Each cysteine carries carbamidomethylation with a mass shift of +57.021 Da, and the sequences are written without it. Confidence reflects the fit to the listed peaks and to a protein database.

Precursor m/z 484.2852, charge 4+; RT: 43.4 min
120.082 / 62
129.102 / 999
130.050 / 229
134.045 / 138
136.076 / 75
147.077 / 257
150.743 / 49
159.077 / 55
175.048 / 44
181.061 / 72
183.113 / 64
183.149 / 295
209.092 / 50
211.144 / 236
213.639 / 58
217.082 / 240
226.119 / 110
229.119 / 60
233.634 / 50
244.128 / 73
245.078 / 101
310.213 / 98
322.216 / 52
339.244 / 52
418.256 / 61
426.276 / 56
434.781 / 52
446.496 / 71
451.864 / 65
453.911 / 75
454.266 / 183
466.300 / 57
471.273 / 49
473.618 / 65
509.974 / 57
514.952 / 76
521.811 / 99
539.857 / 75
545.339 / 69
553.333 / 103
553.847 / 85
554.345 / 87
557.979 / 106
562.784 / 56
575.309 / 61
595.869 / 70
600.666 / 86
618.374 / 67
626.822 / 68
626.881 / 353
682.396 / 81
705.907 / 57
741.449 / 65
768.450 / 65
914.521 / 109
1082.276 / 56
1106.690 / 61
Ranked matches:
- DKPLVEPIKHKKFQVQ (confidence 90%)
Mods: none; Share of listed intensity explained: 31%; Cleavages seen: 7 of 15; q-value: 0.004; Protein match: 116 kDa U5 small nuclear ribonucleoprotein component (LOC113494621, A0A7E5VKK1); Protein positions: 90-105; Taxon: Trichoplusia ni; Specificity: one end was not made by the enzyme; Stretches of unproven order: D1-K2, P3-L4, P7-I8, H10-V15
Annotated peaks: 120.08 imm(F); 130.05 y1-NH3; 147.08 y1; 226.12 b2-H2O; 229.12 y2-NH3; 244.13 b2; 310.21 internal PLV; 418.26 y10+++; 454.27 b4; 521.81 y8++; 553.33 b5; 618.37 y10-NH3++; 626.88 y10++; 682.40 y11-H2O++; 914.52 y7

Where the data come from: Sample source (organism): Trichoplusia ni. Sample conditions: strain: High Five cells; material: purified recombinant human UBR4/KCMF1/CALM1 complex with copurified insect proteins; extract: HisTrap affinity and size-exclusion purification. Proteins were subjected to digestion with Asp-N. Instrument used: Orbitrap Exploris 480. Fragmentation used: HCD.